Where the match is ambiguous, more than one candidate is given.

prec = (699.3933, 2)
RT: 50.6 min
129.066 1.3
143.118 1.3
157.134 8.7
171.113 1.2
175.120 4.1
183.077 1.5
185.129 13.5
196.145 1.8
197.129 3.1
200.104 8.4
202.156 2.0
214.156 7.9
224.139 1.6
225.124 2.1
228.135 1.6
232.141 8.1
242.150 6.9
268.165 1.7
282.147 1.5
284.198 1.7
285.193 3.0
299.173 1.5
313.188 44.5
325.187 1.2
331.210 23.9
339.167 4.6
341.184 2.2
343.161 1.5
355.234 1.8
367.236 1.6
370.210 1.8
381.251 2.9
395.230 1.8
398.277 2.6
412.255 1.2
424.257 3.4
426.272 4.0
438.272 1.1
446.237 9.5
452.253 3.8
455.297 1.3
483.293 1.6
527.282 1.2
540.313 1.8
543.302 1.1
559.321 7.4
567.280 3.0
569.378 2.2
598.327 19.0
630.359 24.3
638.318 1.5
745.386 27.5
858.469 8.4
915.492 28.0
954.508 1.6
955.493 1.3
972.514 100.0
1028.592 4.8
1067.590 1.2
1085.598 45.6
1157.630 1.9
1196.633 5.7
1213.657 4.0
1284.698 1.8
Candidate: LAQLGGLDALDVGR - 99%
Modified residues: none | Elemental formula: C60H104N18O20 | Calculated monoisotopic mass: 1396.7674 Da | Intensity explained: 88% | Cleavages seen: 13 of 13 | From protein: ADP-ribosylhydrolase ARH1 (ADPRH, P54922) | Protein positions: 37-50 | Protein's organism: Homo sapiens | Precursor neutral mass: 1396.772 Da
Matched peaks:
143.118	LG-CO internal
157.134	a2
171.113	LG internal
175.120	y1
185.129	b2
200.104	AQ internal
214.156	QL-CO internal
228.135	LGG internal
232.141	y2
242.150	QL internal
285.193	a3
299.173	QLG internal
313.188	b3
331.210	y3
343.161	GGLD internal
370.210	AQLG internal
398.277	a4
426.272	b4
446.237	y4
455.297	a5
483.293	b5
540.313	b6
543.302	y11^2
559.321	y5
598.327	y12-H2O^2
630.359	y6
745.386	y7
858.469	y8
915.492	y9
954.508	y10-H2O
955.493	y10-NH3
972.514	y10
1085.598	y11
1196.633	y12-NH3
1213.657	y12
1284.698	y13

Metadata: Species of origin: Homo sapiens. Ions fragmented via HCD.